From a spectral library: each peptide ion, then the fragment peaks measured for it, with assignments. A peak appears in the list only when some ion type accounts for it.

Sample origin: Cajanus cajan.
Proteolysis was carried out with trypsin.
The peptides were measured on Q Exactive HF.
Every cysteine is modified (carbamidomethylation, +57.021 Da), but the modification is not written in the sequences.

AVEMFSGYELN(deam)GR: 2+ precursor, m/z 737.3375
Mz: 136.076 | rel: 10.1 | id: imm Y
Mz: 143.118 | rel: 60.1 | id: a2
Mz: 158.092 | rel: 2.2 | id: y1-17
Mz: 171.113 | rel: 49.0 | id: b2
Mz: 175.119 | rel: 13.0 | id: y1
Mz: 201.124 | rel: 6.7 | id: int(VE-28)
Mz: 215.114 | rel: 1.7 | id: y2-17
Mz: 229.118 | rel: 3.2 | id: int(VE)
Mz: 232.141 | rel: 100.0 | id: y2
Mz: 233.095 | rel: 12.4 | id: int(EM-28)
Mz: 235.108 | rel: 2.1 | id: int(FS)
Mz: 243.080 | rel: 2.5 | id: int(EM-18)
Mz: 261.090 | rel: 6.7 | id: int(EM)
Mz: 300.155 | rel: 35.6 | id: b3
Mz: 330.140 | rel: 5.5 | id: y3-17
Mz: 347.167 | rel: 27.2 | id: y3
Mz: 350.133 | rel: 1.7 | id: int(GYE)
Mz: 390.148 | rel: 2.0 | id: int(EMF-18)
Mz: 408.158 | rel: 2.5 | id: int(EMF)
Mz: 431.197 | rel: 4.6 | id: b4
Mz: 443.227 | rel: 2.4 | id: y4-17
Mz: 460.251 | rel: 14.8 | id: y4
Mz: 589.294 | rel: 9.8 | id: y5
Mz: 752.357 | rel: 8.2 | id: y6
Mz: 809.378 | rel: 33.6 | id: y7
Mz: 878.399 | rel: 3.0 | id: y8-18
Mz: 896.411 | rel: 63.2 | id: y8
Mz: 1025.460 | rel: 2.0 | id: y9-18
Mz: 1043.479 | rel: 50.6 | id: y9
Mz: 1174.519 | rel: 24.9 | id: y10
Mz: 1285.547 | rel: 5.7 | id: y11-18
Mz: 1303.562 | rel: 17.6 | id: y11
Match probability: 99%

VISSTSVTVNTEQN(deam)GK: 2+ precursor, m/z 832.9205
Mz: 130.086 | rel: 3.1 | id: y1-17
Mz: 173.128 | rel: 8.3 | id: int(IS-28)
Mz: 175.072 | rel: 2.2 | id: int(SS)
Mz: 185.165 | rel: 93.8 | id: a2
Mz: 201.124 | rel: 13.8 | id: int(IS)
Mz: 204.134 | rel: 14.3 | id: y2
Mz: 213.160 | rel: 47.9 | id: b2
Mz: 216.098 | rel: 4.5 | id: int(NT)
Mz: 240.098 | rel: 13.3 | id: int(EQ-18)
Mz: 258.108 | rel: 19.7 | id: int(EQ)
Mz: 270.144 | rel: 10.7 | id: int(ISS-18)
Mz: 282.181 | rel: 11.7 | id: b3-18
Mz: 288.155 | rel: 4.4 | id: int(ISS)
Mz: 300.191 | rel: 15.0 | id: b3
Mz: 301.114 | rel: 2.3 | id: int(QN(deam)G)
Mz: 301.151 | rel: 2.5 | id: y3-18
Mz: 319.161 | rel: 21.7 | id: y3
Mz: 327.130 | rel: 13.2 | id: int(NTE-18)
Mz: 345.140 | rel: 12.7 | id: int(NTE)
Mz: 369.212 | rel: 10.7 | id: b4-18
Mz: 387.225 | rel: 3.9 | id: b4
Mz: 416.214 | rel: 8.3 | id: int(TVNT)
Mz: 429.209 | rel: 13.0 | id: y4-18
Mz: 430.192 | rel: 17.0 | id: y4-17
Mz: 444.208 | rel: 13.4 | id: int(VNTE)
Mz: 447.220 | rel: 23.4 | id: y4
Mz: 470.260 | rel: 8.2 | id: b5-18
Mz: 473.199 | rel: 3.3 | id: int(NTEQ)
Mz: 557.289 | rel: 4.3 | id: b6-18
Mz: 558.252 | rel: 8.4 | id: y5-18
Mz: 576.262 | rel: 18.8 | id: y5
Mz: 677.310 | rel: 31.2 | id: y6
Mz: 773.341 | rel: 4.6 | id: y7-18
Mz: 774.323 | rel: 13.6 | id: y7-17
Mz: 791.353 | rel: 66.9 | id: y7
Mz: 890.420 | rel: 33.0 | id: y8
Mz: 973.459 | rel: 12.7 | id: y9-18
Mz: 974.448 | rel: 10.5 | id: y9-17
Mz: 991.469 | rel: 100.0 | id: y9
Mz: 1090.538 | rel: 30.0 | id: y10
Mz: 1159.559 | rel: 3.4 | id: y11-18
Mz: 1177.570 | rel: 40.1 | id: y11
Mz: 1278.616 | rel: 23.9 | id: y12
Mz: 1365.647 | rel: 18.0 | id: y13
Mz: 1434.670 | rel: 7.7 | id: y14-18
Mz: 1452.680 | rel: 50.1 | id: y14
Match probability: 99%

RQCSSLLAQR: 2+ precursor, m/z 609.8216
Mz: 157.108 | rel: 16.6 | id: y1-18
Mz: 158.092 | rel: 4.9 | id: y1-17
Mz: 175.119 | rel: 55.5 | id: y1
Mz: 268.140 | rel: 5.7 | id: b2-17
Mz: 286.152 | rel: 6.4 | id: y2-17
Mz: 600.819 | rel: 5.8 | id: prec-18^2
Mz: 601.310 | rel: 100.0 | id: prec-17^2
Mz: 619.261 | rel: 6.6 | id: b5
Mz: 687.416 | rel: 4.6 | id: y6
Mz: 704.354 | rel: 5.8 | id: a6
Mz: 715.320 | rel: 6.5 | id: b6-17
Mz: 732.346 | rel: 30.1 | id: b6
Mz: 774.448 | rel: 8.1 | id: y7
Mz: 817.430 | rel: 12.3 | id: a7
Mz: 828.402 | rel: 6.3 | id: b7-17
Mz: 845.430 | rel: 26.2 | id: b7
Mz: 888.475 | rel: 6.2 | id: a8
Mz: 916.466 | rel: 22.3 | id: b8
Mz: 934.474 | rel: 21.5 | id: y8
Mz: 1016.528 | rel: 19.3 | id: a9
Mz: 1044.523 | rel: 18.0 | id: b9
Mz: 1045.511 | rel: 6.8 | id: y9-17
Mz: 1062.541 | rel: 31.6 | id: y9
Match probability: 99%